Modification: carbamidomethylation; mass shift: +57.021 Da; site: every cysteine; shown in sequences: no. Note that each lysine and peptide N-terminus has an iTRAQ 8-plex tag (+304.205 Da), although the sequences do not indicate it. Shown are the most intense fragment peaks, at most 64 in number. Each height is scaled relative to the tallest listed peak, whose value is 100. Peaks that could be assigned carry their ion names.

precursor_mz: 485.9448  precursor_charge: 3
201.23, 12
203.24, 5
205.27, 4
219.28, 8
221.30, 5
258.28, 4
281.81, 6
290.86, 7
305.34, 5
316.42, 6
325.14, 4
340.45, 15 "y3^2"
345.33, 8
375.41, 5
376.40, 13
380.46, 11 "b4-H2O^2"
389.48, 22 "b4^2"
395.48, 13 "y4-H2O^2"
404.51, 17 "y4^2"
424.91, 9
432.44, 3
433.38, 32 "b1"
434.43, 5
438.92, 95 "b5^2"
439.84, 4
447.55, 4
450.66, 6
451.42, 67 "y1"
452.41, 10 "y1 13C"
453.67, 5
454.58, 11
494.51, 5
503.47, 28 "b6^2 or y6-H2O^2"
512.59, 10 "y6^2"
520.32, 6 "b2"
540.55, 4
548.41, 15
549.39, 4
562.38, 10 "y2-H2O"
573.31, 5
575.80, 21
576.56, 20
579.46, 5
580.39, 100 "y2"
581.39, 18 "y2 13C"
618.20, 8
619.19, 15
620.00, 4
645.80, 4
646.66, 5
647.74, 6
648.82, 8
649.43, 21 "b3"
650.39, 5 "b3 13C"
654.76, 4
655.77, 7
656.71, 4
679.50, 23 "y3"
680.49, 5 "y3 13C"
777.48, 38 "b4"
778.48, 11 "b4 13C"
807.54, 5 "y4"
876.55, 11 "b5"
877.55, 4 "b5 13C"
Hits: {"QSEQVEK": "very strong, 99%"}
Modified residues: only the fixed ones | Chemical formula: C48[13C]14H106N16[15N]2O21 | Mass error: -4.4 ppm | From protein: Clathrin light chain B (Cltb, P08082) | Residues: 143-149 | Neutral mass: 1454.813 Da | Stretches of unproven order: none

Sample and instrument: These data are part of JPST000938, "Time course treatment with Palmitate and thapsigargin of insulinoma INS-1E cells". Derived from Rattus rattus. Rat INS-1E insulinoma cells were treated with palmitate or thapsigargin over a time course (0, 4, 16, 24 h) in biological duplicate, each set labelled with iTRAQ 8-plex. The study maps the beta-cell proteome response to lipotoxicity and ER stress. The protease used was trypsin. Recorded with CID fragmentation (instrument: LTQ Orbitrap Velos). Fragment m/z values are accurate only to about 0.5.